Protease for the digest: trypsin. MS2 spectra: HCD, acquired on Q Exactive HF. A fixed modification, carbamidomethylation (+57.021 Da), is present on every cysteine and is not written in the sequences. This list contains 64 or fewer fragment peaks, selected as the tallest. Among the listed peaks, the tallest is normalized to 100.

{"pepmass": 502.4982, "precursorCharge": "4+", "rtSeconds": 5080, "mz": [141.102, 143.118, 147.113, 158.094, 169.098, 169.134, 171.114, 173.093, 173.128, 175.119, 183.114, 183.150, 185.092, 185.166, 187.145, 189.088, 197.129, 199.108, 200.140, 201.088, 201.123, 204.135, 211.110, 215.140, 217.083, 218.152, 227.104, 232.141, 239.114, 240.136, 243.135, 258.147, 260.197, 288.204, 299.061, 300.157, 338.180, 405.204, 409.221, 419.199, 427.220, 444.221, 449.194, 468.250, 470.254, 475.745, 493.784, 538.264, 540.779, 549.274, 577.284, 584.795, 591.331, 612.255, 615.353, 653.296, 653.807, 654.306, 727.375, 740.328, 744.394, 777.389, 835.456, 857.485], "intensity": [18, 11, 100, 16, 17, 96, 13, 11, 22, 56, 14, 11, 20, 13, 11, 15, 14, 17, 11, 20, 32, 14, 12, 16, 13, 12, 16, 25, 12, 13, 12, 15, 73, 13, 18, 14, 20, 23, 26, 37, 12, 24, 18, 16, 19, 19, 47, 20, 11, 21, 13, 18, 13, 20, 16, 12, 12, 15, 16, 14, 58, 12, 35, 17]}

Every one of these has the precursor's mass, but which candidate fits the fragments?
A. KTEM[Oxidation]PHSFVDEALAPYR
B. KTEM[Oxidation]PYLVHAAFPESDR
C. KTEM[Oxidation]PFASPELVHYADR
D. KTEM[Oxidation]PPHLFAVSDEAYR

Pick D, KTEM[Oxidation]PPHLFAVSDEAYR. Match counts for b and y ions: 3 for A, 1 for B, 1 for C and 10 for D.

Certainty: 0.99
Fragment annotation: 158.09: y1-NH3, 175.12: y1, 338.18: y2, 409.22: y3, 419.20: b7++, 475.75: b8++, 538.26: y4, 549.27: b9++, 577.28: y10-NH3++, 584.80: b10++, 653.30: y5, 740.33: y6